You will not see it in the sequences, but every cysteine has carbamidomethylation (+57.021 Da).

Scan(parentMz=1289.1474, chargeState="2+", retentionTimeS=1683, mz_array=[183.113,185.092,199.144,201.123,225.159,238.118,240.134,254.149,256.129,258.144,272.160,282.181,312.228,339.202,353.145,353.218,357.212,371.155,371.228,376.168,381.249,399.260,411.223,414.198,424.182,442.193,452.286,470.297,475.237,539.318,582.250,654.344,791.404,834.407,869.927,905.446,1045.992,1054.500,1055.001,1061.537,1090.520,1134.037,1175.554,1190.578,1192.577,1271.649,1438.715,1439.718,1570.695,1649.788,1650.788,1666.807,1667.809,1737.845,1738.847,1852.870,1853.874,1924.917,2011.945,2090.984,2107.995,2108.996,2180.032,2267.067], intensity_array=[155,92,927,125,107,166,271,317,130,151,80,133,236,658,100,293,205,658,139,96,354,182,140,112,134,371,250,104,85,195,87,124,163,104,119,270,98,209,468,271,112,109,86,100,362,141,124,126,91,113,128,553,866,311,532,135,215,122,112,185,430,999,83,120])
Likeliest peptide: VVISAPSADAPMFVMGVNHDKYTK (firm)
Formula: C115H181N29O34S2; Error: +1.4 ppm; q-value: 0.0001; From protein: Glyceraldehyde-3-phosphate dehydrogenase (Cthe_0137, A3DBP9); Stretches of unproven order: P6-A8, P11-M12, F13-V14, G16-V17, Y22-K24
Marked peaks: 2108.996 y19+i, 199.144 b2, 1667.809 y14+i, 371.155 int. PSAD, 1666.807 y14, 1738.847 y15+i, 1055.001 y19^2+i, 2107.995 y19, 442.193 int. PSADA, 1192.577 y10, 381.249 b4-H2O, 254.149 int. ISA-H2O, 1737.845 y15, 1061.537 y9, 905.446 y7, 452.286 b5-H2O, 312.228 b3, 1853.874 y16+i, 1054.500 y19^2, 539.318 y4, 399.260 b4, 238.118 int. SAP-H2O, 791.404 y6, 411.223 y3, 371.228 int. VISA, 1852.870 y16, 256.129 int. SAP, 1650.788 y14-NH3+i, 1439.718 y12+i, 654.344 y5, 1438.715 y12, 1649.788 y14-NH3, 470.297 b5, 1045.992 y19-NH3^2, 376.168 int. PMF, 1175.554 y10-NH3, 475.237 int. PMFV, 272.160 int. ISA

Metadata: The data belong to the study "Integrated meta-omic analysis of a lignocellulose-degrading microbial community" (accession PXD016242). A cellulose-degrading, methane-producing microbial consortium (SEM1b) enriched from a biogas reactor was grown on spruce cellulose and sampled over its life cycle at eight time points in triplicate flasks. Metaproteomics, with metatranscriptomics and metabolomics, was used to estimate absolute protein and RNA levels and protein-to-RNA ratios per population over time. Proteins were cut into peptides with trypsin. How were the spectra acquired? On Q Exactive, using HCD.